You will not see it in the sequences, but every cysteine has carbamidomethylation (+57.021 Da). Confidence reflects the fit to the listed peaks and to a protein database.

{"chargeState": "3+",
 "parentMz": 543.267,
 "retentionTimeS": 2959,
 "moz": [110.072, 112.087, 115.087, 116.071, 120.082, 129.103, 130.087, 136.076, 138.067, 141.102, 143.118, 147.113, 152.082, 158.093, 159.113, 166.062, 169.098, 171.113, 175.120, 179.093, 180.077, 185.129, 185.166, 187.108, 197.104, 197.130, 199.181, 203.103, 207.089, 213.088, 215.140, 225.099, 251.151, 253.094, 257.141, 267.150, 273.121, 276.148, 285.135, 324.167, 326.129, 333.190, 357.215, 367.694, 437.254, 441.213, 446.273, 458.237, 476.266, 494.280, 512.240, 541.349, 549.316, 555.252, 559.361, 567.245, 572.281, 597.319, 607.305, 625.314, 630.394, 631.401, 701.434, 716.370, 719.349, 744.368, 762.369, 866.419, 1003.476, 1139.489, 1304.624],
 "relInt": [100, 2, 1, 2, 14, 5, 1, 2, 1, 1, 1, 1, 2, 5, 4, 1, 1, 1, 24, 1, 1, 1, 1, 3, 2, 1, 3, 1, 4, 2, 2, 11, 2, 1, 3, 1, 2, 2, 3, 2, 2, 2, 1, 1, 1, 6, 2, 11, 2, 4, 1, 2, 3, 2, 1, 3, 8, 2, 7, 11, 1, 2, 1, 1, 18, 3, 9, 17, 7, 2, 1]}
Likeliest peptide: HSVIGMHFFNPADR
Est. probability: 0.99
Next best: -
Mods: none; Molecular formula: C73H106N22O19S; Explained intensity: 82%; Backbone bonds with an ion: 9 of 13; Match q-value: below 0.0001; Protein match: 3-hydroxybutyryl-CoA dehydrogenase (hbd, A0A0B7GU11)
Matched peaks: immonium H (110.07), immonium R-NH3 (112.09), immonium F (120.08), internal PA-CO (141.10), internal IG-CO (143.12), y1-NH3 (158.09), internal SV-CO (159.11), internal PA (169.10), internal IG (171.11), y1 (175.12), internal SV (187.11), a2 (197.10), b2-H2O (207.09), b2 (225.10), internal HF-CO (257.14), y2-NH3 (273.12), internal HF (285.14), b3 (324.17), internal GMH (326.13), internal SVIG (357.22), b4 (437.25), y4-NH3 (441.21), y4 (458.24), b5-H2O (476.27), y5-NH3 (555.25), y5 (572.28), a6 (597.32), b6-H2O (607.31), b6 (625.31), y6 (719.35), b7-H2O (744.37), b7 (762.37), y7 (866.42), y8 (1003.48), y11 (1304.62)

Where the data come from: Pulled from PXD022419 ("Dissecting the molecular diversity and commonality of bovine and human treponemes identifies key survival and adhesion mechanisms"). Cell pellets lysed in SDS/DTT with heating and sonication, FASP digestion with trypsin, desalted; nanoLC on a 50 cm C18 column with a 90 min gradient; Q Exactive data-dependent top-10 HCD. The sample: material: cell pellet. Digestion: trypsin. Spectrometer: Q Exactive.